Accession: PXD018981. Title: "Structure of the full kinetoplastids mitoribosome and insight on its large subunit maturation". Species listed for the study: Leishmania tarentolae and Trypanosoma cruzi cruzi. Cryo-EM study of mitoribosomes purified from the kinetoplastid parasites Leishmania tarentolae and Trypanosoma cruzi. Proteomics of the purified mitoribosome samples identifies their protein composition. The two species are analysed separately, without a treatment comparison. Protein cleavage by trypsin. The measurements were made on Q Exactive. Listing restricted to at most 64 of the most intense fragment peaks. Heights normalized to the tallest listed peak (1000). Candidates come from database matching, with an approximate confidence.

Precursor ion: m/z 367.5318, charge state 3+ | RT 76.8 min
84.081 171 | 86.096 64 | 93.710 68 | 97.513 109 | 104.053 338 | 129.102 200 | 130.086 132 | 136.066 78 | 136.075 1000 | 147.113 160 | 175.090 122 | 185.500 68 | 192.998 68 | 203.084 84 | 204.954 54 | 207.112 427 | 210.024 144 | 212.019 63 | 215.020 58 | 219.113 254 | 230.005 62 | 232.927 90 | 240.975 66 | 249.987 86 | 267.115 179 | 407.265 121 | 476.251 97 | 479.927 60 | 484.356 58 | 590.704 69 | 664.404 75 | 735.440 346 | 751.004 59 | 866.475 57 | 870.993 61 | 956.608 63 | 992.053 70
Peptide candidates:
#1 AYMAEKFLK (confidence 99%)
Mods: none; Elemental formula: C52H81N11O13S; Monoisotopic mass: 1099.5736 Da; Error: -0.0 ppm; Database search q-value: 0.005; Observed mass: 1099.574 Da; Stretches of unproven order: A1-Y2, E5-K6, F7-L8
Identified fragments:
84.081,immonium K-NH3
86.096,immonium L/I
104.053,immonium M
129.102,y1-H2O+
130.086,y1-NH3+
136.075,immonium Y
147.113,y1+
175.090,int. MA-CO
203.084,int. MA
207.112,a2+
407.265,y3+
476.251,int. AEKF
664.404,y5+
735.440,y6+
866.475,y7+